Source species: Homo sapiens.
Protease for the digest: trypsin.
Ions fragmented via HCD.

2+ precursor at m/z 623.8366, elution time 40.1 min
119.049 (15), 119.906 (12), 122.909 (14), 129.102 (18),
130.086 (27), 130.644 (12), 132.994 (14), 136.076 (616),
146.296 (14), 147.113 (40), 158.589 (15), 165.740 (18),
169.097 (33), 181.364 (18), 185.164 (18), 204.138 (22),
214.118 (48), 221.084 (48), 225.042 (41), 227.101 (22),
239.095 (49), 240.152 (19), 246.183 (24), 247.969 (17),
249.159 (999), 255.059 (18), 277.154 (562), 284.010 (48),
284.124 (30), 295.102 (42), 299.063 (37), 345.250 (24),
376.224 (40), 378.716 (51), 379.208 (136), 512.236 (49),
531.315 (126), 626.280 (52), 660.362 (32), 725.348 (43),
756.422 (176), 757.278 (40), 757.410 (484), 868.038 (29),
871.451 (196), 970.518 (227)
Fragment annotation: 147.113 is y1 +K | 246.183 is y2 +V | 345.250 is y3 +V | 531.315 is y5 +GQ[+0.9840] | 660.362 is y6 +E | 757.410 is y7 +P | 379.208 is y7++ | 871.451 is y8 +N | 970.518 is y9 +V | 277.154 is b2 +YL | 376.224 is b3 +V | 129.102 is y1-H2O | 130.086 is y1-NH3 | 249.159 is a2 | 214.118 is int. VN | 227.101 is int. PE | 284.124 is int. PEG | 512.236 is int. PEGQ[+0.9840]V | 136.076 is immonium Y
Call: YLVNPEGQ[+0.9840]VVK
How sure: 0.99
Mods: deamidation on Q8; Elemental formula: C57H91N13O18; Precursor error: -1.5 ppm; Bonds covered: 8 of 10; From protein: Probable glutathione peroxidase 8 (GPX8, Q8TED1); Position in protein: 169-179; Protein's organism: Homo sapiens; Order not fixed by the main ion series: Y1-L2, G7-Q8